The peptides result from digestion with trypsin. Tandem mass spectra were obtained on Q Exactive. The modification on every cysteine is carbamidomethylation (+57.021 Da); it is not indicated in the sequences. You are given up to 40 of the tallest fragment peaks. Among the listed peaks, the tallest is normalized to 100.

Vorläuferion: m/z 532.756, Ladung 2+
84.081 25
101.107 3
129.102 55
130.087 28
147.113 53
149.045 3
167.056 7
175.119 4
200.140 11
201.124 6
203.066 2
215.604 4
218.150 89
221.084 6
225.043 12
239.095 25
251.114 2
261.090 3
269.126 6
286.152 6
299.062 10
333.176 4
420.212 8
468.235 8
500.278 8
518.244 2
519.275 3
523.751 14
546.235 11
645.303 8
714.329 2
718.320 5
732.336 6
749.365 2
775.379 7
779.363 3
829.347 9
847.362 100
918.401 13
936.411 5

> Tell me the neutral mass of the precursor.
M = (m/z − 1.00728) × 2 = 1063.497 Da.

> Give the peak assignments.
147.113,y1
218.150,y2
333.176,y3
420.212,y4
519.275,y5
779.363,y7
468.235,y8 2+
286.152,b2
546.235,b4
645.303,b5
732.336,b6
847.362,b7
918.401,b8
129.102,y1-H2O
130.087,y1-NH3
200.140,y2-H2O
201.124,y2-NH3
269.126,b2-NH3
714.329,b6-H2O
829.347,b7-H2O
523.751,precursor-H2O 2+
203.066,internal SD
261.090,internal ME
84.081,immonium K-NH3
101.107,immonium K

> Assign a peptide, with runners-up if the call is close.
ERMEVSDAK - secure

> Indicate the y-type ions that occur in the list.
y1, y2, y3, y4, y5, y7 and y8.